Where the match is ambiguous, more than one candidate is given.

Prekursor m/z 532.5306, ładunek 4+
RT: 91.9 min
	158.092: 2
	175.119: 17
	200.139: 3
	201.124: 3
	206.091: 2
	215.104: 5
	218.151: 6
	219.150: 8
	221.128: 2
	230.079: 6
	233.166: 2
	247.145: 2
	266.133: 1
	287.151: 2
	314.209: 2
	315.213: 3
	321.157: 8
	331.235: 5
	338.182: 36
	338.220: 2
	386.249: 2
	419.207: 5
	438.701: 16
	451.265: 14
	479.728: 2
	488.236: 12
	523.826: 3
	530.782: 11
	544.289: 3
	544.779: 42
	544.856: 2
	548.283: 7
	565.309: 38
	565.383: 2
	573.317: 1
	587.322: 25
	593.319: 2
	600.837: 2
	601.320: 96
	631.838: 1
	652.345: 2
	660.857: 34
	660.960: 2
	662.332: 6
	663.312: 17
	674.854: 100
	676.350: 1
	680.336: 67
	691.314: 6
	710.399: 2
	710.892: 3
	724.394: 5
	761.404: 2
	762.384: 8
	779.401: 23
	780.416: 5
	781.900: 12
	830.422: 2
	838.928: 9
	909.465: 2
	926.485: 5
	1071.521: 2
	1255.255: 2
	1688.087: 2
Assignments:
y1 +R: 175.119
y2 +Y: 338.182
y3 +I: 451.265
y4 +N: 565.309
y5 +D: 680.336
y6 +V: 779.401
b3 +FRD: 419.207
b7^2: 438.701
b8^2 +V: 488.236
b9^2 +L: 544.779
b10^2 +L: 601.320
b11^2 +F: 674.854
b12^2 +V: 724.394
b13^2 +D: 781.900
b14^2 +N: 838.928
y1-NH3: 158.092
y2-NH3: 321.157
y4-NH3: 548.283
y5-H2O: 662.332
y5-NH3: 663.312
y6-NH3: 762.384
b2-NH3: 287.151
b9-NH3: 1071.521
int(DV): 215.104
int(FV-CO): 219.150
int(DN): 230.079
int(FV): 247.145
Candidate peptides:
- FRDEGRDVLLFVDNIYR [confident, 99%]
Matched intensity: 79%
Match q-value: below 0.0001
Protein match: ATP synthase subunit beta (atpD, P0ABB6)
Location: 231-247
Organism: Escherichia coli
Observed mass: 2126.093 Da
Order not shown by the fragments: F1-D3, E4-D7

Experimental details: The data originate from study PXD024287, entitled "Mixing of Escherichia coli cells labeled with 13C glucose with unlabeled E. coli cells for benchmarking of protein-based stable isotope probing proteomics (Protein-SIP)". Organism of origin: Escherichia coli. Benchmark for protein-based stable isotope probing (Protein-SIP) algorithms. Escherichia coli was grown to near-complete labeling on M9 glucose in which 1% or 10% of the glucose was single-carbon (13C2) or fully labeled (13C1-6) 13C glucose, in triplicate cultures. Labeled cells were then mixed with unlabeled cells at fixed ratios (50% to 99% unlabeled) to test quantification of partial labeling. Experimental condition: strain: K-12; material: cell pellet; medium: M9 minimal medium with glucose. Proteolysis was carried out with trypsin. Measured on Q Exactive Plus (HCD).